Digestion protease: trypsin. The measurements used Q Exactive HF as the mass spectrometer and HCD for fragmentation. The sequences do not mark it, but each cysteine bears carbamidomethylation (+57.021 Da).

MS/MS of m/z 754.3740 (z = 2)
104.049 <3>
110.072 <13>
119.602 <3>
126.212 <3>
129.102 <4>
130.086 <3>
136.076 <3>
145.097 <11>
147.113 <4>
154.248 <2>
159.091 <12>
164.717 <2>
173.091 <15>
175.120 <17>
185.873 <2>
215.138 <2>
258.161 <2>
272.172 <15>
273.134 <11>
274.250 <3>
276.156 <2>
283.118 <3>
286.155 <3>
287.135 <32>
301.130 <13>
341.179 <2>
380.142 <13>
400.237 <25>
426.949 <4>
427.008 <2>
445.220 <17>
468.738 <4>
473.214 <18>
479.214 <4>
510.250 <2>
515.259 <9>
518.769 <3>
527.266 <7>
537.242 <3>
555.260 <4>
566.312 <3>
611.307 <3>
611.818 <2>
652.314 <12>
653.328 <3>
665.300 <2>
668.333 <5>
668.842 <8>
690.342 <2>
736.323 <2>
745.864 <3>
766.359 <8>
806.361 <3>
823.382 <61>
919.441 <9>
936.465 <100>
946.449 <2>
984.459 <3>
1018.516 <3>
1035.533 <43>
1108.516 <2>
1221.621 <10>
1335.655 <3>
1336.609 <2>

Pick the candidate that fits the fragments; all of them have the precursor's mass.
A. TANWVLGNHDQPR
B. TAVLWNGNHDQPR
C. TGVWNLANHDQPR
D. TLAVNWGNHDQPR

TANWVLGNHDQPR, candidate A.

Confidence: 99%
Identified fragments:
175.12  y1
272.17  y2
515.26  y4
652.31  y5
766.36  y6
823.38  y7
936.47  y8
468.74  y8++
1035.53  y9
1221.62  y10
611.31  y10++
1335.66  y11
668.33  y11++
173.09  b2
287.14  b3
473.21  b4
1108.52  b10
806.36  y7-NH3
919.44  y8-NH3
1018.52  y9-NH3
555.26  b5-NH3
145.10  a2
445.22  a4
745.86  precursor-NH3++
258.16  internal WV-CO
273.13  internal NW-CO
286.16  internal WV
301.13  internal NW
110.07  immonium H
159.09  immonium W